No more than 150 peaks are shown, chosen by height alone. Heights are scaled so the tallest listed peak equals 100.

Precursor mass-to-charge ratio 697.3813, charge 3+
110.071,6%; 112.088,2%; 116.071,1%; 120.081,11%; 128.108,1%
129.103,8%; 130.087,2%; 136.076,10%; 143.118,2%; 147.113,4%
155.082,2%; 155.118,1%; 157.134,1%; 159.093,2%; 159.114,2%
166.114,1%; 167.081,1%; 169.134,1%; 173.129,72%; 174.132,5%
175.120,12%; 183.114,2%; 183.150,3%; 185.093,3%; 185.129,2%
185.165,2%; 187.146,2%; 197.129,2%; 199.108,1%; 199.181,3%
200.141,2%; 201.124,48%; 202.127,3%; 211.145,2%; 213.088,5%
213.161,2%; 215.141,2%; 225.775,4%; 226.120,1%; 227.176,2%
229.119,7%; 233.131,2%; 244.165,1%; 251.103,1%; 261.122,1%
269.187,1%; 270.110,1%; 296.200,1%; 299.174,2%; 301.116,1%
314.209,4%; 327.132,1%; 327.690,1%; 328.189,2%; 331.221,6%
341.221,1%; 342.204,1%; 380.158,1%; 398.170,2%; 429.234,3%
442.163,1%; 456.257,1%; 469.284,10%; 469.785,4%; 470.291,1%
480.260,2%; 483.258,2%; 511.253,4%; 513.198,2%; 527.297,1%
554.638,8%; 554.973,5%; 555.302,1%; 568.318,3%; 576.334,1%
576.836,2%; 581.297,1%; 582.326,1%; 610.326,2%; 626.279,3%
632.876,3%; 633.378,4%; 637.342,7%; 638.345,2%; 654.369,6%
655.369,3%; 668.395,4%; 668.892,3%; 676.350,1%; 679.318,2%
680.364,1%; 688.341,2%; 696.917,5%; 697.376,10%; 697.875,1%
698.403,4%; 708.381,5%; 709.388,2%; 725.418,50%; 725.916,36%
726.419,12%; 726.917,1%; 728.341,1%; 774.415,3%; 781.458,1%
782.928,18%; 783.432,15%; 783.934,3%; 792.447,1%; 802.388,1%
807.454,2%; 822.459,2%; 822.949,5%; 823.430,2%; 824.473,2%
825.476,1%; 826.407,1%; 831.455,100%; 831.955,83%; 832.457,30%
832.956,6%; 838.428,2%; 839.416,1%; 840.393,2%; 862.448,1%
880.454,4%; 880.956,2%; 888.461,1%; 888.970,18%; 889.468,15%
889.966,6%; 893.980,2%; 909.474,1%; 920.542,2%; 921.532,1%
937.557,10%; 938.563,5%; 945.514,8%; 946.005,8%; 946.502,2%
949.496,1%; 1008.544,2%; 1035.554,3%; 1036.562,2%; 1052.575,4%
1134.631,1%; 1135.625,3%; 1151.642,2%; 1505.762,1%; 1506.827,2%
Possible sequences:
1. SLIDPDGGALVDLVAPPERR [0.99]
Modified residues: none
Chemical formula: C91H152N26O30
Calculated monoisotopic mass: 2089.1168 Da
Share of listed intensity explained: 75%
Bonds covered: 14 of 19
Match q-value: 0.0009
Precursor neutral mass: 2089.122 Da
Specificity: one end was not made by the enzyme
Peak labels: 112.09 [imm(R-NH3)] | 157.13 [int. AL-CO] | 166.11 [y2²⁺] | 173.13 [a2] | 174.13 [a2+i] | 175.12 [y1] | 183.11 [b2-H2O] | 185.09 [int. DP-CO] | 185.13 [int. AL] | 185.17 [int. LV-CO] | 199.18 [int. LI-CO] | 201.12 [b2] | 202.13 [b2+i] | 213.09 [int. DP] | 213.16 [int. LV] | 227.18 [int. LI] | 229.12 [int. ID] | 270.11 [int. PDG] | 296.20 [b3-H2O] | 299.17 [int. GGAL] | 301.12 [int. DGGA] | 314.21 [b3] | 327.13 [int. PDGG] | 327.69 [y5²⁺] | 328.19 [int. LVD] | 331.22 [y2] | 341.22 [int. GALV] | 342.20 [int. LID] | 398.17 [int. PDGGA] | 429.23 [b4] | 469.28 [y8²⁺] | 469.79 [y8²⁺+i] | 470.29 [y8²⁺+2i] | 480.26 [int. PPER] | 511.25 [int. PDGGAL] | 576.33 [y10²⁺] | 632.88 [y11²⁺] | 633.38 [y11²⁺+i] | 637.34 [y5-NH3] | 638.35 [y5-NH3+i] | 654.37 [y5] | 655.37 [y5+i] | 668.40 [y12²⁺] | 668.89 [y12²⁺+i] | 708.38 [y6-NH3] | 709.39 [y6-NH3+i] | 725.42 [y6] | 726.42 [y6+i] | 774.42 [y15-NH3²⁺] | 782.93 [y15²⁺] | 783.43 [y15²⁺+i] | 783.93 [y15²⁺+2i] | 807.45 [y7-NH3] | 822.46 [y16-H2O²⁺] | 822.95 [y16-NH3²⁺] | 824.47 [y7] | 825.48 [y7+i] | 826.41 [b9] | 831.46 [y16²⁺] | 831.96 [y16²⁺+i] | 832.46 [y16²⁺+2i] | 832.96 [y16²⁺+3i] | 880.45 [y17-NH3²⁺] | 880.96 [y17-NH3²⁺+i] | 888.97 [y17²⁺] | 889.47 [y17²⁺+i] | 889.97 [y17²⁺+2i] | 920.54 [y8-NH3] | 937.56 [y8] | 938.56 [y8+i] | 945.51 [y18²⁺] | 949.50 [b19-H2O²⁺] | 1035.55 [y9-NH3] | 1036.56 [y9-NH3+i] | 1052.58 [y9] | 1134.63 [y10-NH3] | 1151.64 [y10]

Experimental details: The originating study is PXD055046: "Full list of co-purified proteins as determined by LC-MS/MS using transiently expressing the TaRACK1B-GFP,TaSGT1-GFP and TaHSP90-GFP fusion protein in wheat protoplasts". This one is from Triticum aestivum. Sample conditions: material: protoplasts; genotype: transient expression of TaSGT1-GFP; treatment: bait TaSGT1-GFP; time: 16 h after transfection; extract: immunoprecipitation eluate. The enzyme used for digestion was trypsin. The spectra were recorded with HCD fragmentation.